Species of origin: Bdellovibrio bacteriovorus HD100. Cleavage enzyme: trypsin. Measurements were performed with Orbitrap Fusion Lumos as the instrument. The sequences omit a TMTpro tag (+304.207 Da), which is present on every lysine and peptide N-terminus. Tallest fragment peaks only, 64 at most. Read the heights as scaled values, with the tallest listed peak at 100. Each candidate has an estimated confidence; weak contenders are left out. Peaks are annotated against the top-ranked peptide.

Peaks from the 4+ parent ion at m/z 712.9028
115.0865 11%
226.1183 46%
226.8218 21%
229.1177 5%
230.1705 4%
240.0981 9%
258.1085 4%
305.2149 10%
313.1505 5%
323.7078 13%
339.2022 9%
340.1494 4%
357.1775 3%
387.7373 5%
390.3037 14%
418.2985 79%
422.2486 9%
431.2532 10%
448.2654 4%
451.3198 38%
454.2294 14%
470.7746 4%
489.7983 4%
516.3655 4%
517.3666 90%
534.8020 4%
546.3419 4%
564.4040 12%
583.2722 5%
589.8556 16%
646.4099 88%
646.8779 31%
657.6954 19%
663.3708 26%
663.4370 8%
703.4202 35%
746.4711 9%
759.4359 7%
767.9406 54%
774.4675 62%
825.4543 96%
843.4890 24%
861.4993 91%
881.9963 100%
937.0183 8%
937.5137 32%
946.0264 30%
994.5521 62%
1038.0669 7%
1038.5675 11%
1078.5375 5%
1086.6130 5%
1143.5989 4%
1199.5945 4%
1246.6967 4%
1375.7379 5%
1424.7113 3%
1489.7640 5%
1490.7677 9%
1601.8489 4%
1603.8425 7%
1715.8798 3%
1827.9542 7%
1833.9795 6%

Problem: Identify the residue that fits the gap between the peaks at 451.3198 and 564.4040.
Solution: Delta = 113.0842; match: leucine or isoleucine (L/I) (residue mass 113.0841).

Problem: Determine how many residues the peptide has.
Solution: It has 19 residues.

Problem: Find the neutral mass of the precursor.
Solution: By the relation M = (m/z − 1.00728) × 4, M is 2847.582 Da.

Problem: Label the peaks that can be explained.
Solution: 451.3198 = y1; 564.4040 = y2; 489.7983 = y5^2+; 546.3419 = y6^2+; 589.8556 = y7^2+; 646.8779 = y8^2+; 703.4202 = y9^2+; 767.9406 = y10^2+; 825.4543 = y11^2+; 881.9963 = y12^2+; 946.0264 = y13^2+; 994.5521 = y14^2+; 663.3708 = y14^3+; 1038.0669 = y15^2+; 418.2985 = b1; 517.3666 = b2; 646.4099 = b3; 774.4675 = b4; 861.4993 = b5; 1086.6130 = b7; 937.0183 = y13-H2O^2+; 937.5137 = y13-NH3^2+; 843.4890 = b5-H2O; 390.3037 = a1; 746.4711 = a4; 226.1183 = internal-PQ; 229.1177 = internal-VE; 240.0981 = internal-EQ-H2O; 258.1085 = internal-EQ; 313.1505 = internal-QSP; 339.2022 = internal-PQL; 357.1775 = internal-VEQ; 454.2294 = internal-PQLD; 583.2722 = internal-PQLDE; 305.2149 = intact tag; 1038.5675 = y15^2+ M+1

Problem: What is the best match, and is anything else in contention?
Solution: IVEQSPQLDELNSLREEIK
Probability: 99%

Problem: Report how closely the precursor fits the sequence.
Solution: Against the calculated m/z of 712.9032, the error is -0.6 ppm.

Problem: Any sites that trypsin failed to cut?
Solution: 1 missed, following R15.